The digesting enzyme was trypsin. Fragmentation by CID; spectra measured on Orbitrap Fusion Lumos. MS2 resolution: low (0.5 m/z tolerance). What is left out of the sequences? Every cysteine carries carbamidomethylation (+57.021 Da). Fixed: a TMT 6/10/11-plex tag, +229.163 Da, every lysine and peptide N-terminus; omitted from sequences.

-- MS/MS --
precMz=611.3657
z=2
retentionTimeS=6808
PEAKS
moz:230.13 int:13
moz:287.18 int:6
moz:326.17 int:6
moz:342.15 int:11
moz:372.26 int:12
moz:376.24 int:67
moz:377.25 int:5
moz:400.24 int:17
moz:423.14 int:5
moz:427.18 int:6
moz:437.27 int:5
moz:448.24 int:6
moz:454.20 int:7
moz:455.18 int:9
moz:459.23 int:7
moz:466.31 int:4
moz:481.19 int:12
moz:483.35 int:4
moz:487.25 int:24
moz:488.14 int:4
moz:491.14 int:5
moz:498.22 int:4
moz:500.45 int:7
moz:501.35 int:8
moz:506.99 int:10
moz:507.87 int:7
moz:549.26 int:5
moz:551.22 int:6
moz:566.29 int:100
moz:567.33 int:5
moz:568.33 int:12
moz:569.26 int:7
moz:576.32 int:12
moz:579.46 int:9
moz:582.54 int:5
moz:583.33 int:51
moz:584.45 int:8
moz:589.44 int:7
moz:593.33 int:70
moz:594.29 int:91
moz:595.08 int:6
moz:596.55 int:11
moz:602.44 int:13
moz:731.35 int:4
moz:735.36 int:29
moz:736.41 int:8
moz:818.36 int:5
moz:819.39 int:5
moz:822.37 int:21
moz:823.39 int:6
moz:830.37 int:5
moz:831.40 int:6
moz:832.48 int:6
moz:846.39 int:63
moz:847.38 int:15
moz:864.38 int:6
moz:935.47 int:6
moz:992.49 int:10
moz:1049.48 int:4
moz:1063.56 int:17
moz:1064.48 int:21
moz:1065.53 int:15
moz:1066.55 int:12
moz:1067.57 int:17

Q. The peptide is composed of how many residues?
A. Residues: 7.

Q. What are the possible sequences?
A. GLSPFDK (very strong)

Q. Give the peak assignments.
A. y1 +K at 376.24 | y2 +D at 491.14 | y4 +PF at 735.36 | y5 +S at 822.37 | y6 +L at 935.47 | b1 +G at 287.18 | b2 +L at 400.24 | b3 +S at 487.25 | b5 +PF at 731.35 | b6 +D at 846.39 | b4-H2O at 566.29 | a2 at 372.26 | a3 at 459.23 | p-H2O++ at 602.44 | y1 isotope at 377.25 | b3 isotope at 488.14 | b4-H2O isotope at 567.33 | y4 isotope at 736.41 | y5 isotope at 823.39 | b6 isotope at 847.38

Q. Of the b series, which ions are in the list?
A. b1, b2, b3, b5 and b6.

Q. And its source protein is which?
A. Coiled-coil domain-containing protein 93 (Ccdc93, Q7TQK5), residues 46 to 52.

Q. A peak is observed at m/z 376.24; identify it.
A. m/z 376.24 represents y1, namely the last residue (K), charge 1+.

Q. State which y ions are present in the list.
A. y1, y2, y4, y5 and y6.